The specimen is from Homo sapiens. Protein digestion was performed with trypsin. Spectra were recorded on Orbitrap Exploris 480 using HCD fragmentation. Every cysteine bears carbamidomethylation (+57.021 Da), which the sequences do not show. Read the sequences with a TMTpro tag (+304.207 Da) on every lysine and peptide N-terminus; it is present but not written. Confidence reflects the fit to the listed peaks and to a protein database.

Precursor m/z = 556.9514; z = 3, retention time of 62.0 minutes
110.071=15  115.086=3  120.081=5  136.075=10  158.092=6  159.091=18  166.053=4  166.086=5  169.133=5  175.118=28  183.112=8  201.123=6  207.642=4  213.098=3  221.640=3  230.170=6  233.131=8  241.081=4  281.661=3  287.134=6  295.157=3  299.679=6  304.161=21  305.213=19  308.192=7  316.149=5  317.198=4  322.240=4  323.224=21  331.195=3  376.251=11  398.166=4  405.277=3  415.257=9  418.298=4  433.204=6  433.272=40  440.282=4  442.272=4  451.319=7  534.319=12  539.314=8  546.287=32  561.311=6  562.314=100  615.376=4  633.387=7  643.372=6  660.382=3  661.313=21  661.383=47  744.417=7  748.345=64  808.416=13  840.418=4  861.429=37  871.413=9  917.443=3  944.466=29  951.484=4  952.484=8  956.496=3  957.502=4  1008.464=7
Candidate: QEVM[Oxidation]ISDLEER (near certain, 99%)
Modified residues: oxidation on M4
Elemental formula: C63[13C]7H118N16[15N]2O26S
Intensity explained: 68%
Cleavages seen: 10 of 10
From protein: Myosin-10 (MYH10, P35580)
Protein positions: 1032-1042
Observed mass: 1667.832 Da
Order not fixed by the main ion series: none
Matched peaks:
175.118  y1
304.161  y2
433.204  y3
546.287  y4
661.313  y5
748.345  y6
861.429  y7
1008.464  y8
433.272  b1
562.314  b2
661.383  b3
808.416  b4
158.092  y1-NH3
287.134  y2-NH3
944.466  y8-CH4SO
643.372  b3-H2O
744.417  b4-CH4SO
405.277  a1
534.319  a2
633.387  a3
183.112  int(IS-H2O)
201.123  int(IS)
316.149  int(ISD)
305.213  whole tag